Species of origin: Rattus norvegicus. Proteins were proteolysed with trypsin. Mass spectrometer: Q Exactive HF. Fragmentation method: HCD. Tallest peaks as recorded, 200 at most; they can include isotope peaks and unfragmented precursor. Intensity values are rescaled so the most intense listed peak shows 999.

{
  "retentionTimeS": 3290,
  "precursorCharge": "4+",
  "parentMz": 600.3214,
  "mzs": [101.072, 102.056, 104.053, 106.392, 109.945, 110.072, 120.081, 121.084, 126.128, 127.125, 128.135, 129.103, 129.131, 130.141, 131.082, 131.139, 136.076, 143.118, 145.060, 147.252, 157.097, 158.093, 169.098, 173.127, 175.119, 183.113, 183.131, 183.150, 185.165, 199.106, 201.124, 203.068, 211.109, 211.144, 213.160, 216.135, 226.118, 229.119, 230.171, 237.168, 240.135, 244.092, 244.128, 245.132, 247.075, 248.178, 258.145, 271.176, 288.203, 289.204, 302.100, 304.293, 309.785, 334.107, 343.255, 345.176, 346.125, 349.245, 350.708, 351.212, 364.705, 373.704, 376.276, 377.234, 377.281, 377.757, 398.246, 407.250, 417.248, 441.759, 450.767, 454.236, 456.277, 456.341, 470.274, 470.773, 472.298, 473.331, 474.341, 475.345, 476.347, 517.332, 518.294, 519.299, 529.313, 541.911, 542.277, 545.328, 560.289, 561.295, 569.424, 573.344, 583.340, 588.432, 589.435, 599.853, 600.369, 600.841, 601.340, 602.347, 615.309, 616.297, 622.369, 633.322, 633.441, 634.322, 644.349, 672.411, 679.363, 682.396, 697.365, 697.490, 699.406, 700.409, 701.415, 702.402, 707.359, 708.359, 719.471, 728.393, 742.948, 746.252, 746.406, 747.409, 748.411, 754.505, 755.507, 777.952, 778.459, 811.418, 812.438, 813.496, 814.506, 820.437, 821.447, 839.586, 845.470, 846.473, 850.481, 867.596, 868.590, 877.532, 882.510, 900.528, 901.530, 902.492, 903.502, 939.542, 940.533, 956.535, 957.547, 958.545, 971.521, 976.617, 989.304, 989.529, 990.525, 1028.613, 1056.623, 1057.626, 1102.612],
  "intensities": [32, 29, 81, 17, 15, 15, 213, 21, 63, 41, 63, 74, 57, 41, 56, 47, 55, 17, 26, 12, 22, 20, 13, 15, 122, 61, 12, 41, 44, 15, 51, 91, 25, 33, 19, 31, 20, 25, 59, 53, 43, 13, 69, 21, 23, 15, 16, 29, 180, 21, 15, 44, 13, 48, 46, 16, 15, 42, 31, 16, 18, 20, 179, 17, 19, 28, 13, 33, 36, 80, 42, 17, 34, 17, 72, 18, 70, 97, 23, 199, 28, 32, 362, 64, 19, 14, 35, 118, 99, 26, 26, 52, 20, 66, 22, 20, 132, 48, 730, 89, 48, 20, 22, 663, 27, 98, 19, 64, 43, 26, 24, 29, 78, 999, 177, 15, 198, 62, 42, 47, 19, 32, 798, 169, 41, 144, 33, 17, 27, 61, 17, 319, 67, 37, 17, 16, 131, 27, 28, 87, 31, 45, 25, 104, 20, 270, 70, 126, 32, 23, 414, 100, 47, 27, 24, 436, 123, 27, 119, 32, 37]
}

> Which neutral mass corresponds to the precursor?
2397.256 Da, from (m/z − 1.00728) × 4.

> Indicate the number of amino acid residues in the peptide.
A total of 19 residues.

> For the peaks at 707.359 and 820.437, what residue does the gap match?
Here the gap is 113.078, a match for leucine or isoleucine (L/I) with its residue mass of 113.084.

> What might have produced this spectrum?
[TMT6plex]-DGGTFISDADDVVSAMIVK[TMT6plex]
How sure: 99%
Alternative assignments: -

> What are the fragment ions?
- imm(M), 104.053
- imm(F), 120.081
- imm(F) M+1, 121.084
- tag reporter, 126.128
- tag reporter, 127.125
- tag reporter, 128.135
- tag reporter, 129.131
- tag reporter, 130.141
- tag reporter, 131.139
- whole tag, 230.171
- int. VSA-18, 240.135
- int. VSA, 258.145
- int. DAD, 302.100
- y1, 376.276
- y1 M+1, 377.281
- y2, 475.345
- y2 M+1, 476.347
- b4-18, 542.277
- b4, 560.289
- b4 M+1, 561.295
- y3, 588.432
- y3 M+1, 589.435
- a5, 679.363
- b5, 707.359
- b5 M+1, 708.359
- y4, 719.471
- y12^2, 746.406
- b6, 820.437
- b6 M+1, 821.447
- y6, 877.532
- y7, 976.617

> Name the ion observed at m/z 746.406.
The annotation at m/z 746.406 is y12^2, which stands for the last 12 residues (DADDVVSAMIVK), charge 2+.